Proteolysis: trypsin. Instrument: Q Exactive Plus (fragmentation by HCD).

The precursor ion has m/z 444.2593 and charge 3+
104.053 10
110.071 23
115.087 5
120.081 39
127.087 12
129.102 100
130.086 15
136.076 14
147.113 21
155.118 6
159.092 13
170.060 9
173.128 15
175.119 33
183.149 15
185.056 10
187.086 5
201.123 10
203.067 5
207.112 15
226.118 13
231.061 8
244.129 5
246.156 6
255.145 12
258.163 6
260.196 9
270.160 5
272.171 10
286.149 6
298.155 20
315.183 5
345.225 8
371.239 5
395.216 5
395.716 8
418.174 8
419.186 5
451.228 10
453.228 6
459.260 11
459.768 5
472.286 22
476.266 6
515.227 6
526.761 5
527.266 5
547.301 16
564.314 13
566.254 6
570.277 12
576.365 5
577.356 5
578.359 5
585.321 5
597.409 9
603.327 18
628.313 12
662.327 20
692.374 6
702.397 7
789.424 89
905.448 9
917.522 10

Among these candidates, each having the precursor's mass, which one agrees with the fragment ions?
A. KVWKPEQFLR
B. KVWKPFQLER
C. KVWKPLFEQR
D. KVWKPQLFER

KVWKPQLFER, labeled D. Matched ions (b and y): 6 for A, 6 for B, 6 for C and 9 for D.

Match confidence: secure, 98%
Peak assignments: imm. F (120.081) | imm. W (159.092) | y1+ (175.119) | y3++ (226.118) | y2-H2O+ (286.149) | y6++ (395.216) | y3+ (451.228) | y7++ (459.260) | y4+ (564.314) | y5+ (692.374) | y6+ (789.424) | y7+ (917.522)